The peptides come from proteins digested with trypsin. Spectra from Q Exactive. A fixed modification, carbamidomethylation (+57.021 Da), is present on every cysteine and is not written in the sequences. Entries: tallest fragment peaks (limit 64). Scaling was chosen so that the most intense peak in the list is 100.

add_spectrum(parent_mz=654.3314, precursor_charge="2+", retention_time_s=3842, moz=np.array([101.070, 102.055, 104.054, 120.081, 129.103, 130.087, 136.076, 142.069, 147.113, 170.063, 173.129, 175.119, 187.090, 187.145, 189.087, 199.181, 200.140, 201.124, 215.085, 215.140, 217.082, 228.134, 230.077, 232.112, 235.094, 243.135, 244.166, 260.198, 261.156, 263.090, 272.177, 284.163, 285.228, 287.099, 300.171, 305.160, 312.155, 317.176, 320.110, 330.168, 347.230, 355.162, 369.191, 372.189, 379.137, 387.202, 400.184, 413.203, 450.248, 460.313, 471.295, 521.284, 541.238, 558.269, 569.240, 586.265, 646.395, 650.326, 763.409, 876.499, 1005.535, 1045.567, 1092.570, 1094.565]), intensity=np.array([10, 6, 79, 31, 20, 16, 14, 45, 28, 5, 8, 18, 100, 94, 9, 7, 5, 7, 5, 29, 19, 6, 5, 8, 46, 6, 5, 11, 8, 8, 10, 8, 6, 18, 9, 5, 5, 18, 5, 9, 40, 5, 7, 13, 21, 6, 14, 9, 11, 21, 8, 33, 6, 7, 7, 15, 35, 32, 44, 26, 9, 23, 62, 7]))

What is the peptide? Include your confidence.
MMGDNIWISLK
Match confidence: 0.99

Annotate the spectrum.
m/z 104.054: imm M
m/z 129.103: y1-H2O+
m/z 130.087: y1-NH3+
m/z 147.113: y1+
m/z 235.094: a2+
m/z 260.198: y2+
m/z 263.090: b2+
m/z 287.099: int(GDN)
m/z 320.110: b3+
m/z 347.230: y3+
m/z 369.191: int(WIS-H2O)
m/z 387.202: int(WIS)
m/z 400.184: int(GDNI)
m/z 460.313: y4+
m/z 646.395: y5+
m/z 1045.567: y9+
Apparently also in the isolation window: TLSELLEAGAFR [z=2] - y1+ 175.119, b2+ 215.140, y4+ 450.248, y5+ 521.284, y6+ 650.326, y7+ 763.409, y8+ 876.499, y9+ 1005.535, y10+ 1092.570